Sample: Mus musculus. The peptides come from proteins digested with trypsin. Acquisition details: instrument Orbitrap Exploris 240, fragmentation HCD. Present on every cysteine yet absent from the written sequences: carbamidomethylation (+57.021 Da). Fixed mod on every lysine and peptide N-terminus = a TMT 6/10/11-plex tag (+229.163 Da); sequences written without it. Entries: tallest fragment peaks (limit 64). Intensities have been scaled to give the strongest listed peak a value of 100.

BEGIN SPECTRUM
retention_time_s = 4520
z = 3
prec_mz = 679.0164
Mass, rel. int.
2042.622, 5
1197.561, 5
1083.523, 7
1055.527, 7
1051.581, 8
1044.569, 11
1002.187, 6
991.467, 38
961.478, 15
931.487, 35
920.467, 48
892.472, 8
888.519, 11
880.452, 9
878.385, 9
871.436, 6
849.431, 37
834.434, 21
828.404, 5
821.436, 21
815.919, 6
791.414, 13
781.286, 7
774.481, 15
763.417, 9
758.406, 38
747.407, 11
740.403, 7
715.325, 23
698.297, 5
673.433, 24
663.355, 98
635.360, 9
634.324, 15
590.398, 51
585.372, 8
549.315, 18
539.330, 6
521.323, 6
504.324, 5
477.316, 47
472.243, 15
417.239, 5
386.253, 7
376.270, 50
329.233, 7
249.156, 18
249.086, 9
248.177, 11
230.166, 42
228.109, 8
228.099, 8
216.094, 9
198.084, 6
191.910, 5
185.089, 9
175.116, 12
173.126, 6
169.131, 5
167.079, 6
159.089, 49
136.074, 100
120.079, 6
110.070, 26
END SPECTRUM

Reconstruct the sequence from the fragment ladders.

The precursor sits at m/z 679.0164 with charge 3+, so the neutral mass is 2034.027 Da.

y series | from C-terminus | start H2O + H+ (19.018):
y1 376.270: +357.252 = K(+229.16)
y2 477.316: +101.046 = T
y3 590.398: +113.082 = L/I
Delta (MH+ - last y): 1444.64 = unidentified residues

b-ion ladder, read starting at the N-terminus, from a single proton (1.007):
b1 329.233: +328.226 = V with the terminal +229.16
b2 386.253: +57.020 = G
b3 549.315: +163.062 = Y
b4 663.355: +114.040 = N
b5 849.431: +186.076 = W
b6 920.467: +71.036 = A
b7 1083.523: +163.056 = Y
b8 1197.561: +114.038 = N

b 1197.561 plus y 590.398 differs from the neutral mass plus two protons by 248.08 = a gap that may be M(+15.99) + T (this step gives no order)

Partial sequence: VGYNWAYN<gap 248.08>LTK. L = Leu or Ile.

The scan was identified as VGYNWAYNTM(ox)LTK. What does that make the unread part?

248.08 Da is TM(ox), whose residues add up to 248.083.
Whole peptide: calculated 2034.065 Da, measured 2034.027.

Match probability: 99%
Peak annotations:
| m/z | ion |
|---|---|
| 376.270 | y1 +K |
| 477.316 | y2 +T |
| 590.398 | y3 +L |
| 329.233 | b1 +V |
| 386.253 | b2 +G |
| 549.315 | b3 +Y |
| 663.355 | b4 +N |
| 849.431 | b5 +W |
| 920.467 | b6 +A |
| 1083.523 | b7 +Y |
| 1197.561 | b8 +N |
| 673.433 | y4-CH4SO |
| 774.481 | y5-CH4SO |
| 888.519 | y6-CH4SO |
| 1051.581 | y7-CH4SO |
| 521.323 | a3 |
| 635.360 | a4 |
| 821.436 | a5 |
| 892.472 | a6 |
| 1055.527 | a7 |
| 198.084 | internal NT-H2O |
| 216.094 | internal NT |
| 249.086 | internal TM(ox) |
| 136.074 | Imm-Y |
| 159.089 | Imm-W |
| 230.166 | intact tag |